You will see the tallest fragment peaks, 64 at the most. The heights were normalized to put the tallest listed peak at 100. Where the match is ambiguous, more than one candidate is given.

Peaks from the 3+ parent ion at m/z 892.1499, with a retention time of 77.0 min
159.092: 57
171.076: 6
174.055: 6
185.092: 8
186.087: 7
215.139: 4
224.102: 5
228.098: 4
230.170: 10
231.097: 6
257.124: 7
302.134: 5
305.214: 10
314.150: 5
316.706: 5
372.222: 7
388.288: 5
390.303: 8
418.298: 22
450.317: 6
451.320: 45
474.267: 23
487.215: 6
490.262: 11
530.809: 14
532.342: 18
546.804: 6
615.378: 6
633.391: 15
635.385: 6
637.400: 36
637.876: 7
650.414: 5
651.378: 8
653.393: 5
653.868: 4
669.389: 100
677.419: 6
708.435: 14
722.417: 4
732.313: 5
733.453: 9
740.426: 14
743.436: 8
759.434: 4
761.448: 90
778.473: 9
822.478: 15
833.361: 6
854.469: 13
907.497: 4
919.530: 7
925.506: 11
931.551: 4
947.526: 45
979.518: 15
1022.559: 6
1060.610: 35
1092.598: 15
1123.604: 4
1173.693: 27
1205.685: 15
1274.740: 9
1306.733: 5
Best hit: [+304.2071]-INTQWLLTSGTTEANAW[+31.9898]K[+304.2071]
Probability: 0.80
Not ruled out: other (0.20)
Ions assigned: imm(W) = 159.092 | int(AN) = 186.087 | int(LT) = 215.139 | int(TE) = 231.097 | int(ANA) = 257.124 | int(TEA) = 302.134 | intact tag = 305.214 | a1 = 390.303 | b1 = 418.298 | y1 = 451.320 | b2 = 532.342 | b3-H2O = 615.378 | b3 = 633.391 | y2-H2O = 651.378 | y2 = 669.389 | y3-H2O = 722.417 | a4 = 733.453 | y3 = 740.426 | b4-H2O = 743.436 | b4 = 761.448 | y4 = 854.469 | a5 = 919.530 | y5 = 925.506 | b5 = 947.526 | b6 = 1060.610 | b7 = 1173.693 | b8 = 1274.740

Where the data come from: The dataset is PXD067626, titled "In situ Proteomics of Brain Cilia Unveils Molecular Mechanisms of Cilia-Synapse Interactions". The sample was prepared from Mus musculus. For digestion, trypsin was used. Fragmentation: HCD.